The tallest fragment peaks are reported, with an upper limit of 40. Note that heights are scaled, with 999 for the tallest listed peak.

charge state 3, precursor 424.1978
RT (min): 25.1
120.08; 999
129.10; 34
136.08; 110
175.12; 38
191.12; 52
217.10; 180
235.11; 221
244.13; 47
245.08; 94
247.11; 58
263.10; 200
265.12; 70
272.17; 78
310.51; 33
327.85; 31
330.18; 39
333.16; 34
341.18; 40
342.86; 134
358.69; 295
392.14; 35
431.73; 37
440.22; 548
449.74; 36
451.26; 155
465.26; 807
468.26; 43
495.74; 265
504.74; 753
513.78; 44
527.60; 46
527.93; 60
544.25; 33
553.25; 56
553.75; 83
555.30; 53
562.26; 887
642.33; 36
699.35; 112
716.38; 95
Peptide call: FDEYGSSGRPR
P(correct): 99%
Modifications: none
Calculated monoisotopic mass: 1269.5738 Da
Precursor error: -1.8 ppm
Bonds covered: 7 of 10
Source protein: A disintegrin and metalloproteinase with thrombospondin motifs 18 (ADAMTS18, Q8TE60)
Species: Homo sapiens
Observed mass: 1269.572 Da
Identified fragments: {"120.08": "Imm-F", "136.08": "Imm-Y", "175.12": "y1", "235.11": "a2", "245.08": "internal-DE", "263.10": "b2", "272.17": "y2", "330.18": "y6^2+", "358.69": "y7^2+", "392.14": "b3", "440.22": "y8^2+", "468.26": "y4-NH3", "495.74": "y9-H2O^2+", "504.74": "y9^2+", "553.25": "y10-H2O^2+", "555.30": "y5-NH3", "562.26": "y10^2+", "642.33": "y6-NH3", "699.35": "y7-NH3", "716.38": "y7"}

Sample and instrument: The specimen is from Homo sapiens. Proteins were proteolysed with trypsin. The peptide ions were fragmented by HCD.